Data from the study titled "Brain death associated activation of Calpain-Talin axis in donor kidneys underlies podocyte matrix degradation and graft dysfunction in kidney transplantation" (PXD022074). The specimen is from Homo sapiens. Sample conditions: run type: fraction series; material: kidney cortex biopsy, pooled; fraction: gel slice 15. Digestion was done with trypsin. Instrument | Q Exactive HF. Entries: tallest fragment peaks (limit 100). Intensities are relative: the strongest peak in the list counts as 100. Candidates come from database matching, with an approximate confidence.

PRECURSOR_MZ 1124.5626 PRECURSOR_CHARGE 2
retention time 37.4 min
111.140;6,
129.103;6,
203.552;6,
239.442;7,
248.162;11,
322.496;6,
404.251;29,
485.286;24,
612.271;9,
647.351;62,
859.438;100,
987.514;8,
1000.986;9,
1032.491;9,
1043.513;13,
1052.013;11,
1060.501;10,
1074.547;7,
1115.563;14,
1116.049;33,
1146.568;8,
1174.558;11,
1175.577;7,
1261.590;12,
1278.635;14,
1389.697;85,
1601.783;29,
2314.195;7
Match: IASGRPYNPSMSKPDGWGVTK [99%]
Modifications: none; Calculated monoisotopic mass: 2247.1106 Da; Share of listed intensity explained: 85%; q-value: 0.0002; Protein match: Betaine--homocysteine S-methyltransferase 1 (BHMT, Q93088); Location: 357-377; Organism: Homo sapiens; Measured neutral mass: 2247.111 Da; Order taken from the database: I1-A2, S3-R5, P6-N8, P9-S10, P14-D15, G16-W17, G18-V19, T20-K21
Assignments: 129.103 [y_1-H2O], 248.162 [y_2], 404.251 [y_4], 485.286 [b_5], 647.351 [y_6], 859.438 [b_8], 987.514 [y_9], 1000.986 [b_19²⁺], 1032.491 [y_19²⁺], 1043.513 [b_10], 1074.547 [y_10], 1115.563 [precursor-H2O²⁺], 1116.049 [precursor-NH3²⁺], 1146.568 [a_11], 1174.558 [b_11], 1261.590 [b_12], 1389.697 [b_13], 1601.783 [b_15]